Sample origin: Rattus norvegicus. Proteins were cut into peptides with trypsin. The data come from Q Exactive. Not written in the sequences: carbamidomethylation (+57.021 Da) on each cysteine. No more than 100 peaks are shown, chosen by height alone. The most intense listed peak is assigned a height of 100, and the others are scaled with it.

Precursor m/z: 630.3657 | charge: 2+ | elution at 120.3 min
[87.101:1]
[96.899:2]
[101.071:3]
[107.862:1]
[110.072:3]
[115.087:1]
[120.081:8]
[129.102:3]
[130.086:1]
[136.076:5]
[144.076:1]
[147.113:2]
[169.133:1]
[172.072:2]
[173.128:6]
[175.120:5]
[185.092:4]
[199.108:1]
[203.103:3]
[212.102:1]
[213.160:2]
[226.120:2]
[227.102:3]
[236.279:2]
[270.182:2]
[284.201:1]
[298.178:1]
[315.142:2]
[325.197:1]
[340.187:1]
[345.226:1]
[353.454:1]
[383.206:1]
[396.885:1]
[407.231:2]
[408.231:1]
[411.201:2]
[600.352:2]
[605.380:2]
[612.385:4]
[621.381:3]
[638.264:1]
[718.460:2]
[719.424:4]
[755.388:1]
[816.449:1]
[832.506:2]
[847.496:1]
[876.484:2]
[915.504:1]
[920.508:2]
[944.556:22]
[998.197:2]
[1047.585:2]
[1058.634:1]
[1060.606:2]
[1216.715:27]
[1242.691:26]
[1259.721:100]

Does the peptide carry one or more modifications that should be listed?
No, nothing to report.

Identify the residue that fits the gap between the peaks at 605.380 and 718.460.
Delta = 113.080; match: leucine or isoleucine (L/I) (residue mass 113.084).

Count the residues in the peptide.
A total of 11 residues.

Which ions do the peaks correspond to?
175.12 -> y1 +R; 605.38 -> y5; 718.46 -> y6 +L; 847.50 -> y7 +E; 944.56 -> y8 +P; 203.10 -> b2 +TT; 185.09 -> b2-H2O; 298.18 -> b3-H2O; 120.08 -> imm F

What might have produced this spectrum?
#1 TTIPELFAIVR (confidence 90%)